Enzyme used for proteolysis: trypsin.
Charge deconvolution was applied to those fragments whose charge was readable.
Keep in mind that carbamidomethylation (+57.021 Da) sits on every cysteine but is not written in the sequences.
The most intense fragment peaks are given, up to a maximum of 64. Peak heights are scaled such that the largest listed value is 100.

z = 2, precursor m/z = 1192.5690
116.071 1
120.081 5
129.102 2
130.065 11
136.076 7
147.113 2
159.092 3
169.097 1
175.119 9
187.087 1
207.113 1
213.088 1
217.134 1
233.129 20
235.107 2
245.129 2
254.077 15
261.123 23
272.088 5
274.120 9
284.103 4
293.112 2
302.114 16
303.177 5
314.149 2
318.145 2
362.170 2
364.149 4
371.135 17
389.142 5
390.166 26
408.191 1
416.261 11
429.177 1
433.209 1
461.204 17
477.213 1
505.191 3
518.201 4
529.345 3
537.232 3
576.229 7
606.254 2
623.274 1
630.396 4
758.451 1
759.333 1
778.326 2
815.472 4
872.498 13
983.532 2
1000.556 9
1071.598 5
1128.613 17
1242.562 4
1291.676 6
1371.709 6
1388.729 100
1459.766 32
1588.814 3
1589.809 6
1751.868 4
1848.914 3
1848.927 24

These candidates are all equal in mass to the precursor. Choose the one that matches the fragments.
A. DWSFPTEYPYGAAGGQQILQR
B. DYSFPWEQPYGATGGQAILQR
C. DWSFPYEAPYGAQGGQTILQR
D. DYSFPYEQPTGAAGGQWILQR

Chosen: C (DWSFPYEAPYGAQGGQTILQR).

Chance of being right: 99%
Fragment assignments: {"F immonium": 120.08, "Y immonium": 136.08, "W immonium": 159.09, "AP internal": 169.10, "y1": 175.12, "SF-CO internal": 207.11, "FP-CO internal": 217.13, "PY-CO internal": 233.13, "SF internal": 235.11, "FP internal": 245.13, "PY internal": 261.12, "a2": 274.12, "b2-H2O": 284.10, "YE internal": 293.11, "b2": 302.11, "y2": 303.18, "PYG internal": 318.15, "YEA internal": 364.15, "b3-H2O": 371.14, "b3": 389.14, "PYE internal": 390.17, "FPY internal": 408.19, "y3": 416.26, "PYEA internal": 461.20, "b4-H2O": 518.20, "y4": 529.35, "FPYE internal": 537.23, "y5": 630.40, "y6": 758.45, "b6-H2O": 778.33, "y7": 815.47, "y8": 872.50, "y9-NH3": 983.53, "y9": 1000.56, "y10": 1071.60, "y11": 1128.61, "y12": 1291.68, "y13-NH3": 1371.71, "y13": 1388.73, "y14": 1459.77, "y15": 1588.81, "y16": 1751.87, "y17": 1848.93}